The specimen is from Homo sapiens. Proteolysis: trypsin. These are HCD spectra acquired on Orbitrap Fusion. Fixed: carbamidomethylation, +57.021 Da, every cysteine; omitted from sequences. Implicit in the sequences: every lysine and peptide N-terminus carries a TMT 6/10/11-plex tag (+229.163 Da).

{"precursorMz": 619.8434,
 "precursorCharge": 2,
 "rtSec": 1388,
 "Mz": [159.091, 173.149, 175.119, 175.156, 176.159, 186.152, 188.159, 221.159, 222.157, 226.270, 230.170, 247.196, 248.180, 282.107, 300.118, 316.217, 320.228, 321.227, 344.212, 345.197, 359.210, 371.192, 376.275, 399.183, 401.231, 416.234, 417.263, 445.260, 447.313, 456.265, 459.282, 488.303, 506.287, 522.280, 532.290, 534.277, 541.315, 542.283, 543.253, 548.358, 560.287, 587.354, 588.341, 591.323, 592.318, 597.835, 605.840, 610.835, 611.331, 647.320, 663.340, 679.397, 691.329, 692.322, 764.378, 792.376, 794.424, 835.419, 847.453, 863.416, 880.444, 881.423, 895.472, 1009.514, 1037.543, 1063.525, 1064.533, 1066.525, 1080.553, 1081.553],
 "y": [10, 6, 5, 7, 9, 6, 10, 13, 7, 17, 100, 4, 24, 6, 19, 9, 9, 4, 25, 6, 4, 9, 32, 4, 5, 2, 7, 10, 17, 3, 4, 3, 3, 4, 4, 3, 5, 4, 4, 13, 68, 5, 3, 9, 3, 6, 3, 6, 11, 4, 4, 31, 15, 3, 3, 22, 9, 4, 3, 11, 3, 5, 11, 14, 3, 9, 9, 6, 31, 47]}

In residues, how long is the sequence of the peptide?
Length: 7 residues.

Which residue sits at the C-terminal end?
K = lysine.

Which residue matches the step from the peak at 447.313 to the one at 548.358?
The residue matching the gap of 101.045 is threonine (T), residue mass 101.048.

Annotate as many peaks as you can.
376.28 is y1, 447.31 is y2, 548.36 is y3, 679.40 is y4, 794.42 is y5, 895.47 is y6, 344.21 is b1, 445.26 is b2, 560.29 is b3, 691.33 is b4, 792.38 is b5, 863.42 is b6, 542.28 is b3-H2O, 543.25 is b3-NH3, 316.22 is a1, 417.26 is a2, 532.29 is a3, 764.38 is a5, 835.42 is a6, 610.84 is parent-H2O++, 611.33 is parent-NH3++, 230.17 is cleaved tag

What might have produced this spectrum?
1) NTN[Deamidated]MTAK	secure

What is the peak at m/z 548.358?
It is y3 at m/z 548.358: the last 3 residues (TAK), charge 1+.